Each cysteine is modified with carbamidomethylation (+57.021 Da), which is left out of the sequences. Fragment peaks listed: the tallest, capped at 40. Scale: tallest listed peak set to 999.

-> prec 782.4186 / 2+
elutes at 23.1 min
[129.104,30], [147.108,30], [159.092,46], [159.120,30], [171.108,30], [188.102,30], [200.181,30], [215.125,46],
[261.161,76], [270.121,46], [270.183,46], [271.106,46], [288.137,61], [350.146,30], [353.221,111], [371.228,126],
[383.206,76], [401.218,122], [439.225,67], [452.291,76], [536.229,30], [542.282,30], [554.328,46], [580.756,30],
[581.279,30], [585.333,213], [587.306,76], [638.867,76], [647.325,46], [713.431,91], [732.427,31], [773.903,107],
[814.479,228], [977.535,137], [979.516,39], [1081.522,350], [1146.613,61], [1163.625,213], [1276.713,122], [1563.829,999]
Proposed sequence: WTLWYTKPQVNK
Certainty: 0.99
Other candidates: n/a
PTMs: none | Molecular formula: C76H110N18O18 | Matched intensity: 69% | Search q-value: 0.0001 | Residues whose order the peaks leave open: W1-T2, P8-V10, N11-K12
Matched peaks:
[129.104,30] y1-H2O, [147.108,30] none, [159.092,46] imm W, [159.120,30] none, [171.108,30] none, [188.102,30] none, [200.181,30] none, [215.125,46] none,
[261.161,76] y2, [270.121,46] b2-H2O, [270.183,46] none, [271.106,46] none, [288.137,61] b2, [350.146,30] none, [353.221,111] none, [371.228,126] none,
[383.206,76] b3-H2O, [401.218,122] b3, [439.225,67] none, [452.291,76] none, [536.229,30] none, [542.282,30] none, [554.328,46] none, [580.756,30] none,
[581.279,30] none, [585.333,213] y5, [587.306,76] b4, [638.867,76] y10++, [647.325,46] none, [713.431,91] y6, [732.427,31] none, [773.903,107] prec-NH3++,
[814.479,228] y7, [977.535,137] y8, [979.516,39] b7, [1081.522,350] none, [1146.613,61] y9-NH3, [1163.625,213] y9, [1276.713,122] y10, [1563.829,999] prec

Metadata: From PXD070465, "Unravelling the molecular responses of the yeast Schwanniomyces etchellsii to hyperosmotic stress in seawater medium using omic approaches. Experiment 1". Sample conditions: organism: Schwanniomyces etchellsii; strain: CECT 11406; material: yeast cells. Protein digestion was performed with trypsin. Measurements were performed with TripleTOF 6600+ as the instrument.